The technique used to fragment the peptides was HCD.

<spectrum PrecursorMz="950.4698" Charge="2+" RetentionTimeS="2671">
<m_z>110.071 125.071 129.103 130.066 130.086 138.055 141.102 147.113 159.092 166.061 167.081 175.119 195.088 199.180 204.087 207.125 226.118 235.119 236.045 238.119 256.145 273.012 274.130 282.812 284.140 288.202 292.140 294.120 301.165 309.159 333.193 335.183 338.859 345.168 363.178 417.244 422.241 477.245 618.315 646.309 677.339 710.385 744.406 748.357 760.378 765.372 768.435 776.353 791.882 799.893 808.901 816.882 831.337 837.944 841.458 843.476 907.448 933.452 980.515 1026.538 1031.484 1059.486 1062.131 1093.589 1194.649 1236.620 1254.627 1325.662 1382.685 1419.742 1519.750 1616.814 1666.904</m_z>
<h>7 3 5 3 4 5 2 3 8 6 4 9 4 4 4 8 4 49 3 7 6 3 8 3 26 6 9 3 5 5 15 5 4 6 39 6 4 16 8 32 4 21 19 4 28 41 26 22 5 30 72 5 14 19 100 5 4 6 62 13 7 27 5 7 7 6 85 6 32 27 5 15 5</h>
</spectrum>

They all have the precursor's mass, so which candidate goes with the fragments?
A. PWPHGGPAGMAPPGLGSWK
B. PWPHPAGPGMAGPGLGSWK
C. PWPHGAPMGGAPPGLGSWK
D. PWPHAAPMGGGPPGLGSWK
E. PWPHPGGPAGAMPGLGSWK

(C)
Per candidate, the matched b and y ions number 13 for A, 10 for B, 16 for C, 12 for D and 10 for E.

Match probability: 0.99
Assigned peaks: 841.458 y8 | 1254.627 y13 | 808.901 y17++ | 235.119 int PH | 363.178 b3-H2O | 646.309 b6 | 1382.685 y15 | 799.893 y17-H2O++ | 760.378 y16++ | 1059.486 b11 | 284.140 b2 | 744.406 y7 | 477.245 y4 | 1616.814 y17 | 333.193 y2 | 1026.538 y11 | 292.140 int PHG | 159.092 W immonium | 207.125 int PH-CO | 618.315 a6 | 110.071 H immonium | 1031.484 a11 | 256.145 a2 | 1236.620 y13-H2O | 1325.662 y14 | 1519.750 y16 | 129.103 y1-H2O | 195.088 int HG | 422.241 int PPGLG | 226.118 int GAP | 130.086 y1-NH3 | 147.113 y1